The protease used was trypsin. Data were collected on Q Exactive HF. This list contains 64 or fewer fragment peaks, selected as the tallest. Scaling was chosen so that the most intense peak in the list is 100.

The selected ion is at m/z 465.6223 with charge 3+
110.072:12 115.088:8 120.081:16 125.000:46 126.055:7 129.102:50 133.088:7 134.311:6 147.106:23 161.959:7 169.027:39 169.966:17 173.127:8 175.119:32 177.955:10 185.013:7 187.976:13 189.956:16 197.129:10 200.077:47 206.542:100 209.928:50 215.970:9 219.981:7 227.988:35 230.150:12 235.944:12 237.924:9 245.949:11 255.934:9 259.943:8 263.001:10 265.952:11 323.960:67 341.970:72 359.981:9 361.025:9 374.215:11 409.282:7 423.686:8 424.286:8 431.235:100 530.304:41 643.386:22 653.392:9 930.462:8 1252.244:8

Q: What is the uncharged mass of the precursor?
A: Computed: 1393.845 Da. Method: (m/z − 1.00728) × 3.

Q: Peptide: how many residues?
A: 13 amino acid residues.

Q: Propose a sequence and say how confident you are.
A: NLTKPVVLVGAQR
ID confidence: very strong
Also possible: n/a

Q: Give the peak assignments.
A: 175.119 = y1, 374.215 = y3, 409.282 = internal PVVL, 431.235 = y4, 530.304 = y5, 643.386 = y6, 653.392 = b6